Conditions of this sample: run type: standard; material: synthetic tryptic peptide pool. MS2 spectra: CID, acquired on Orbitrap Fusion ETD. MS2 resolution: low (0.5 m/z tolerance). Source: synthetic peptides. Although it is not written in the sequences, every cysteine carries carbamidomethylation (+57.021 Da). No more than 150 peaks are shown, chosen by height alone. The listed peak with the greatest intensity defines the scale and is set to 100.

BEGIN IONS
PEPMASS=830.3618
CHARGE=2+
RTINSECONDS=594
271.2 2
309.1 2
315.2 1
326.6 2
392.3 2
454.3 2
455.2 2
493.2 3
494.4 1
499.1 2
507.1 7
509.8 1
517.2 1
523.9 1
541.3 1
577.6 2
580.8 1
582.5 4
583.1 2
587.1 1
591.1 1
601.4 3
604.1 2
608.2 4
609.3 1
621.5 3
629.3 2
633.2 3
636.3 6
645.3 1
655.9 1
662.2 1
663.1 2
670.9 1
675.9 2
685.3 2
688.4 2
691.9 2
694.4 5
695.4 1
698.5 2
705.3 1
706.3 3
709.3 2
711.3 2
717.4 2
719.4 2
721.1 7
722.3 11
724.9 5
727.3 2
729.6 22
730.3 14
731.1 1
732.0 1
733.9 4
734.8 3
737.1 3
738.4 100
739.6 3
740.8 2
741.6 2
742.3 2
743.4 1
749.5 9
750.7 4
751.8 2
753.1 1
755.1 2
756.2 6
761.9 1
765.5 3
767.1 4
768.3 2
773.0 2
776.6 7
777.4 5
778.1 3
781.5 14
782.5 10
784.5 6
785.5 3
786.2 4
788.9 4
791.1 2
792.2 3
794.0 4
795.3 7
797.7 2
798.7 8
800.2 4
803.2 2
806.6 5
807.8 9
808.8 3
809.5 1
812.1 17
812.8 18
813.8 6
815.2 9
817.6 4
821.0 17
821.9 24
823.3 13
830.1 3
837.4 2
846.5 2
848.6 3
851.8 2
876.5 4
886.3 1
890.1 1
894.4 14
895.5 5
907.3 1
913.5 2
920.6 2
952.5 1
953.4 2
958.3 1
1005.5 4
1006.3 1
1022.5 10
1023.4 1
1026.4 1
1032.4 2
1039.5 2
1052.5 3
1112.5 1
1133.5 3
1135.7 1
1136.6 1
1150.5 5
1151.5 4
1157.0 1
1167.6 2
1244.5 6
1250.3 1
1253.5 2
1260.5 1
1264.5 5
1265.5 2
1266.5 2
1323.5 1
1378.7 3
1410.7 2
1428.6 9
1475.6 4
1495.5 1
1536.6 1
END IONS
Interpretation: PSPNNQQATNTCDGR
Probability: 99%
Other contenders: none found
Modified residues: only the fixed ones
Elemental formula: C63H102N24O27S
Precursor error: +1.4 ppm
Intensity explained: 35%
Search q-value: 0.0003
Neutral mass: 1658.709 Da
Labelled peaks:
  507.1 y4
  608.2 y5
  722.3 y6
  823.3 y7
  894.4 y8
  1022.5 y9
  1150.5 y10
  1264.5 y11
  1378.7 y12
  1475.6 y13
  738.4 y13²⁺
  1052.5 b10
  1428.6 b13
  1005.5 y9-NH3
  1133.5 y10-NH3
  729.6 y13-H2O²⁺
  493.2 b5-NH3
  609.3 y5 13C
  895.5 y8 13C
  1006.3 y9-NH3 13C
  1023.4 y9 13C
  1151.5 y10 13C
  1265.5 y11 13C